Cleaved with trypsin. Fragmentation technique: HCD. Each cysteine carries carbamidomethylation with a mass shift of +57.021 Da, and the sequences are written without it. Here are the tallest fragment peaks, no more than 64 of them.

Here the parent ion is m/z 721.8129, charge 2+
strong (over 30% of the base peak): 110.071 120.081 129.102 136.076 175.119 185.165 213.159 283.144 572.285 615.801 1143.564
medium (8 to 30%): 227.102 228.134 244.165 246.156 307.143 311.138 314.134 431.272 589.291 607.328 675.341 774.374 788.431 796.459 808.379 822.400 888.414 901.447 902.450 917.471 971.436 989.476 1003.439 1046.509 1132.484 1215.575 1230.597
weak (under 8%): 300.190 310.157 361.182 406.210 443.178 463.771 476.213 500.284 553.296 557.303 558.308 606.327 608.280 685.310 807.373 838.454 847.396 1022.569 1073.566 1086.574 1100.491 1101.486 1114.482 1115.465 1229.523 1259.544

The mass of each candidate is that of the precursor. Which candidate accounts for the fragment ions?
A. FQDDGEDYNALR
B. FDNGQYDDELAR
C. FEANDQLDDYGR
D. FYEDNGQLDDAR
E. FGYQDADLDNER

Answer: D
Per candidate, the matched b and y ions number 1 for A, 2 for B, 1 for C, 10 for D and 1 for E.

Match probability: 99%
Peak identities:
imm(Y): 136.08
imm(F): 120.08
a2: 283.14
y1: 175.12
y10: 1132.48
y2: 246.16
y9: 1003.44
y8: 888.41
y7: 774.37
b2: 311.14
y5: 589.29
y4: 476.21
y3: 361.18
y10-H2O: 1114.48
y10-NH3: 1115.47